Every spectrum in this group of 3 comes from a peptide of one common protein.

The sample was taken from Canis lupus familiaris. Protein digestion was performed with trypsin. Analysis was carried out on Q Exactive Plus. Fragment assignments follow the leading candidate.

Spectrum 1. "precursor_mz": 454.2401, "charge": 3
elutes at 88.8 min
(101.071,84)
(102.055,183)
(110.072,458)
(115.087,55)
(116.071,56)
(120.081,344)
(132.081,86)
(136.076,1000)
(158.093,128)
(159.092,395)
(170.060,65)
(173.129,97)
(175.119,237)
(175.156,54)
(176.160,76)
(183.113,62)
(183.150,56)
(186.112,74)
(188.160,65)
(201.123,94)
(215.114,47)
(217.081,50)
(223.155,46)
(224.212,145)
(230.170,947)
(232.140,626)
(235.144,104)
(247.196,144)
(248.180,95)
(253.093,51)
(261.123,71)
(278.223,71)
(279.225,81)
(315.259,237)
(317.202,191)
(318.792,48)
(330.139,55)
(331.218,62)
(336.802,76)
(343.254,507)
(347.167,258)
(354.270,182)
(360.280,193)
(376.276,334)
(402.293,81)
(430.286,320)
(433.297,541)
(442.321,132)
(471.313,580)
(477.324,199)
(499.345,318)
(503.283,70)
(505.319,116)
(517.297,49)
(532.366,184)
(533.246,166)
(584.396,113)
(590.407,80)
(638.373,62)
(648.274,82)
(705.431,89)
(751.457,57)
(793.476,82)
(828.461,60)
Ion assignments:
ion	m/z
y1+	175.119
y2+	232.140
y3+	347.167
y4+	533.246
y5+	648.274
b1+	343.254
b2+	471.313
b3+	584.396
b5+	828.461
y1-NH3+	158.093
y2-NH3+	215.114
y3-NH3+	330.139
a1+	315.259
imm Q	101.071
imm E	102.055
imm W	159.092
tag ion	230.170
Candidate: [TMT6plex]-IQLEDWN[Deamidated]GR
P(correct): 99%

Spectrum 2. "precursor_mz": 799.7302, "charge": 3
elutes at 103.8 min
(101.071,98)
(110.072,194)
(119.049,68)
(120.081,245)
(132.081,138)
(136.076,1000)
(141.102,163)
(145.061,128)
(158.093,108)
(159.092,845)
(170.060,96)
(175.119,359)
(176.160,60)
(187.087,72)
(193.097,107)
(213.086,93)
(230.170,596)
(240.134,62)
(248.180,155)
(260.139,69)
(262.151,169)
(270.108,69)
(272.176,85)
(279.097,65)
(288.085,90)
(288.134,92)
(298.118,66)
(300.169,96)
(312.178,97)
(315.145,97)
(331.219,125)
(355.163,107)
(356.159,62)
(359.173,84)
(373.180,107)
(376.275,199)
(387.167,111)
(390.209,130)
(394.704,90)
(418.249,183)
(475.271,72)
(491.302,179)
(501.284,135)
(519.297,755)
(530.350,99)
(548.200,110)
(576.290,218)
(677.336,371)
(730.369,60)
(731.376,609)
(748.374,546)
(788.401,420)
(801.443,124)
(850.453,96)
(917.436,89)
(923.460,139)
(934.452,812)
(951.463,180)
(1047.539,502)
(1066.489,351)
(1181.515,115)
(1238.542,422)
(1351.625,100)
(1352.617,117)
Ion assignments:
ion	m/z
y1+	175.119
y2+	262.151
y3+	390.209
y4+	576.290
y5+	677.336
y6+	748.374
y7+	934.452
y8+	1047.539
b1+	331.219
b2+	418.249
b3+	519.297
b5+	731.376
b6+	788.401
b7+	951.463
b8+	1066.489
y1-NH3+	158.093
y3-NH3+	373.180
y6-H2O+	730.369
b3-H2O+	501.284
a3+	491.302
PN[Deamidated] internal	213.086
TW-CO internal	260.139
PN[Deamidated]G internal	270.108
IW-CO internal	272.176
YD internal	279.097
TW internal	288.134
IW internal	300.169
WQ internal	315.145
WAT internal	359.173
PN[Deamidated]GYD internal	548.200
imm Q	101.071
imm Y	136.076
imm W	159.092
tag ion	230.170
Candidate: [TMT6plex]-TSTPN[Deamidated]GYDNGIIWATWQSR
P(correct): 95%

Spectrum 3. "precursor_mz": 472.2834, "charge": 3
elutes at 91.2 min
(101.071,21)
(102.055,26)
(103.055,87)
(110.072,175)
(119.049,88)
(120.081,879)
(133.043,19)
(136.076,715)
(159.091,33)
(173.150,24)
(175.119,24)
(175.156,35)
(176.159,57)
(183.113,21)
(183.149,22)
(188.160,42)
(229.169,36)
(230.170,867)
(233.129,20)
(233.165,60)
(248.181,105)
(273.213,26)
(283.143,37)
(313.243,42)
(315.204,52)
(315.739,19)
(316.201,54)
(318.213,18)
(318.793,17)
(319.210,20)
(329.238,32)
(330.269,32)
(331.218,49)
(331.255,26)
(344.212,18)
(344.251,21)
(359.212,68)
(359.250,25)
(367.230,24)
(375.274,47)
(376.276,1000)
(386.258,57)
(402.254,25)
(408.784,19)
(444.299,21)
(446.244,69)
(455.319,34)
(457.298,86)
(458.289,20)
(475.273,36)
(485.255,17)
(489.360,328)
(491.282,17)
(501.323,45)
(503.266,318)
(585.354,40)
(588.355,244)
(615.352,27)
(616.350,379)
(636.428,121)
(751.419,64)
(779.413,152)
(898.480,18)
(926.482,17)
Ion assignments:
ion	m/z
y1+	376.276
y2+	489.360
y3+	636.428
b1+	359.212
b2+	446.244
b3+	503.266
b4+	616.350
b5+	779.413
b6+	926.482
y1-NH3+	359.250
b3-H2O+	485.255
a1+	331.218
a3+	475.273
a4+	588.355
a5+	751.419
imm E	102.055
imm F	120.081
imm Y	136.076
tag ion	230.170
Candidate: [TMT6plex]-ESGLYFIK[TMT6plex]
P(correct): 99%

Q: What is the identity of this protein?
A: Fibrinogen gamma chain (FGG, A0A8P0TNR1).

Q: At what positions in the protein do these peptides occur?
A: ESGLYFIK (189-196), IQLEDWNGR (274-282), TSTPNGYDNGIIWATWQSR (383-401).

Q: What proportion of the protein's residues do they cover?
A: Residues covered: 36; residues in the protein: 445; coverage: 8%.